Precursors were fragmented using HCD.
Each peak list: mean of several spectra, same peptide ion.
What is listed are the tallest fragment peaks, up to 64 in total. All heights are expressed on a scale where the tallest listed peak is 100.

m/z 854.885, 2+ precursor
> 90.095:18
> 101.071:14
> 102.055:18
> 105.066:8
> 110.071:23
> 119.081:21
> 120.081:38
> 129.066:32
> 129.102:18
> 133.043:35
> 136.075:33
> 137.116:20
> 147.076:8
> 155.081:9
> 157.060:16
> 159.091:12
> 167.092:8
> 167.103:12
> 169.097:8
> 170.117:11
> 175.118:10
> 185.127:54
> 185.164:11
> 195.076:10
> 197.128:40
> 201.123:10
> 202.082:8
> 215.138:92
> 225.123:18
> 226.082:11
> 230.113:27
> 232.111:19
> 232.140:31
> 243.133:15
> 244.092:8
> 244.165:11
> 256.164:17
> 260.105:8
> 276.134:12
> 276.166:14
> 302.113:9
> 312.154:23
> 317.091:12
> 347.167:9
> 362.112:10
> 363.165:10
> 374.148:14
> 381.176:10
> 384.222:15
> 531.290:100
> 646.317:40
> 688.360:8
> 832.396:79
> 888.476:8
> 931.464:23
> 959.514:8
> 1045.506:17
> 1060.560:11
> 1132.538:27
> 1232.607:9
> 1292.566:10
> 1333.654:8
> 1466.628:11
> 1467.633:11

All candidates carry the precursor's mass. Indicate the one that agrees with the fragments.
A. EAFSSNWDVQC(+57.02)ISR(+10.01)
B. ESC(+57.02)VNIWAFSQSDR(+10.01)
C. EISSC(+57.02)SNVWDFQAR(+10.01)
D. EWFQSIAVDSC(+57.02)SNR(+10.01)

Answer: C

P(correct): 99%
Assigned peaks:
531.29  y4
215.14  a2
832.40  y6
185.13  y1
646.32  y5
120.08  Imm-F
133.04  Imm-C(cam)
1132.54  y9
312.15  b3-H2O
931.46  y7
102.06  a1
225.12  b2-H2O
256.16  y2
1045.51  y8
243.13  b2
384.22  y3
101.07  Imm-Q
159.09  Imm-W
276.13  FQ internal
1467.63  y12 isotope
1466.63  y12
362.11  C(+57.02)SN internal
201.12  IS internal
1292.57  y10
347.17  FQA internal
302.11  WD internal
202.08  SN internal